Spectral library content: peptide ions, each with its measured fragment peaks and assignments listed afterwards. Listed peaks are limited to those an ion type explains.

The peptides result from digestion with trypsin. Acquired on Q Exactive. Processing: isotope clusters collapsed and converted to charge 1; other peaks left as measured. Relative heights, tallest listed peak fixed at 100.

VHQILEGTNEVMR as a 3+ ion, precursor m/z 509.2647
935.419 (10) [y8]
918.395 (10) [y8-17]
806.376 (28) [y7]
648.310 (32) [y5]
631.282 (8) [y5-17]
591.356 (18) [b5]
534.269 (34) [y4]
478.274 (55) [b4]
450.279 (7) [a4]
405.226 (46) [y3]
365.191 (100) [b3]
347.182 (5) [b3-18]
343.158 (4) [int. NEV]
306.158 (45) [y2]
300.155 (7) [int. LEG]
289.133 (11) [y2-17]
266.124 (14) [int. HQ]
244.093 (11) [int. NE]
242.148 (5) [int. QI]
237.134 (71) [b2]
226.081 (9) [int. NE-18]
214.154 (11) [int. QI-28]
175.118 (70) [y1]
158.092 (8) [y1-17]
110.071 (21) [H immonium]
104.052 (4) [M immonium]
102.055 (22) [E immonium]
101.071 (8) [Q immonium]
Certainty: firm, 99%